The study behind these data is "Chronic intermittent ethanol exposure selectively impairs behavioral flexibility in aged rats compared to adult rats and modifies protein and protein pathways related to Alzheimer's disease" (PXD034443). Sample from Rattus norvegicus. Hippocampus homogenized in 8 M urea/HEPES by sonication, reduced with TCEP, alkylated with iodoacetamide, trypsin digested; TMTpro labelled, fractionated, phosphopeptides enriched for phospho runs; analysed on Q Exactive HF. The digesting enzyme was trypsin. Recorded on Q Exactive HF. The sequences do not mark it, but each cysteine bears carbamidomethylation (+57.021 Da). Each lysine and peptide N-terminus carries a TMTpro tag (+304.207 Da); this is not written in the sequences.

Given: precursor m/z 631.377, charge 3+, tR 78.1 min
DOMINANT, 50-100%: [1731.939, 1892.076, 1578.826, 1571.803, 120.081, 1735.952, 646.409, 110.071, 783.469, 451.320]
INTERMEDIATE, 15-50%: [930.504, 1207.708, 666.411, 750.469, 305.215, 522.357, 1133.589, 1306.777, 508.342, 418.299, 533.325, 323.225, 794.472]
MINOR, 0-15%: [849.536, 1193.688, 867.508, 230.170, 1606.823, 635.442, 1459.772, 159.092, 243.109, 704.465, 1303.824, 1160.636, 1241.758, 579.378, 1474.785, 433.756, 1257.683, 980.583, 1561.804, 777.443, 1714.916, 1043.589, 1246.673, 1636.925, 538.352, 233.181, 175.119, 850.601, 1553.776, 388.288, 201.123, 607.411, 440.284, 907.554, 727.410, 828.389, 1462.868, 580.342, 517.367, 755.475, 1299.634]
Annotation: 451.320 (y1 +K) | 522.357 (y2 +A) | 635.442 (y3 +L) | 750.469 (y4 +D) | 849.536 (y5 +V) | 533.325 (b2 +EV) | 646.409 (b3 +L) | 783.469 (b4 +H) | 930.504 (b5 +M(ox)) | 1043.589 (b6 +L) | 1257.683 (b8 +VD) | 1193.688 (b8-CH4SO) | 1306.777 (b9-CH4SO) | 755.475 (a4) | 110.071 (H immonium) | 305.215 (intact tag)
Plausible peptides:
1. EVLHM(ox)LVDLAK, probability 0.99
Modifications: oxidation on M5
Chemical formula: C73[13C]14H148N16[15N]4O23S
Theoretical neutral mass: 1891.1098 Da
Matched intensity: 31%
Cleavages seen: 9 of 10
Residues the ladder does not order: E1-V2